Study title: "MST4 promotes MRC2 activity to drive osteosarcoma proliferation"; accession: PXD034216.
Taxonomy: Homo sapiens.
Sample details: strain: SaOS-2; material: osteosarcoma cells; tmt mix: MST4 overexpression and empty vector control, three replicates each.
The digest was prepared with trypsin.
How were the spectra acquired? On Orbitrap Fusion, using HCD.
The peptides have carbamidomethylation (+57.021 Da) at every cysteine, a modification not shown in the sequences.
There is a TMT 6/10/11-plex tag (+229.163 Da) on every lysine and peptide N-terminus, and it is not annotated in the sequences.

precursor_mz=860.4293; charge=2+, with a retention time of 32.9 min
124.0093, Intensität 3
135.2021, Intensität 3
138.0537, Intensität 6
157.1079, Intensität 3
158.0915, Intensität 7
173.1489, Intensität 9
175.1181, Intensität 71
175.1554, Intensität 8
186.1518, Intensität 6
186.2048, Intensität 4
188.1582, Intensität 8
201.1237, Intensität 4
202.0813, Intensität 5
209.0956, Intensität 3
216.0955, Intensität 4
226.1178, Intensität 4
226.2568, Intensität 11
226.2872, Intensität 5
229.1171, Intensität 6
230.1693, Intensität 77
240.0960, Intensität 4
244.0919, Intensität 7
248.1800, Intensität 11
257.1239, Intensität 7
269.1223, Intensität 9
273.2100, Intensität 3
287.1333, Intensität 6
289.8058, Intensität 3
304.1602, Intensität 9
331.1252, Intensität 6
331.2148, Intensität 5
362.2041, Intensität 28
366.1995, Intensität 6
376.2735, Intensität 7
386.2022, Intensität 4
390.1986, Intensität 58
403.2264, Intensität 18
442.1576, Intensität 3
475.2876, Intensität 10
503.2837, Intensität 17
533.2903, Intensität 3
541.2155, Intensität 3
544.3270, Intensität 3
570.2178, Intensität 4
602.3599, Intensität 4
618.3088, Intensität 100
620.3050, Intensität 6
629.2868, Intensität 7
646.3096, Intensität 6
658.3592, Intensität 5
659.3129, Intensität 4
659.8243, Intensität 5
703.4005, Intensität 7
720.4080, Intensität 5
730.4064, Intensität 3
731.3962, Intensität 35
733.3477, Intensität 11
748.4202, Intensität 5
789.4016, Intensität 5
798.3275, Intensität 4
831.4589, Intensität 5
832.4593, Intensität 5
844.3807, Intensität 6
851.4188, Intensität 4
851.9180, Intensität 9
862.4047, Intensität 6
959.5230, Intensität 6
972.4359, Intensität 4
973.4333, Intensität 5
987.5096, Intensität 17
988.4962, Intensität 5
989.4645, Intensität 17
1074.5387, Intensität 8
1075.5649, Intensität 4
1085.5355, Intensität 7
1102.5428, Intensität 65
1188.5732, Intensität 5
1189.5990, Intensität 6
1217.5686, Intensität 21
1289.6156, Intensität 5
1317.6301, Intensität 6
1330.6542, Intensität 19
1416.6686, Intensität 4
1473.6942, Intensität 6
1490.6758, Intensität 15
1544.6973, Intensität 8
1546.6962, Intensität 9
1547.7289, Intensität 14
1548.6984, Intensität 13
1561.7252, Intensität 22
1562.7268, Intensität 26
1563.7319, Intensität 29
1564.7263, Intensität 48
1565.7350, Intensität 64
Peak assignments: 618.31 -> b3, 230.17 -> tag ion, 175.12 -> y1, 1102.54 -> y9, 390.20 -> b1, 731.40 -> b4, 362.20 -> a1, 1217.57 -> y10, 1330.65 -> y11, 403.23 -> y3, 503.28 -> b2, 987.51 -> b6, 989.46 -> y8, 733.35 -> y6, 475.29 -> a2, 851.92 -> p-NH3 2+, 304.16 -> y2, 1074.54 -> b7, 158.09 -> y1-NH3, 257.12 -> int. QQ, 629.29 -> y5-NH3, 703.40 -> a4, 244.09 -> int. NE, 331.13 -> int. SNE, 844.38 -> y7-NH3, 646.31 -> y5, 229.12 -> int. ID, 287.13 -> y2-NH3, 1317.63 -> b9, 1188.57 -> b8, 202.08 -> int. SN, 973.43 -> y8-NH3 isotope, 201.12 -> int. ID-CO, 972.44 -> y8-NH3, 216.10 -> int. QS, 386.20 -> y3-NH3, 851.42 -> p-H2O 2+, 157.11 -> y1-H2O
ID: CIDIQQSNEVER [very high]
Share of listed intensity explained: 59%
Backbone bonds with an ion: 10 of 11
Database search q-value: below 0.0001
Measured neutral mass: 1718.844 Da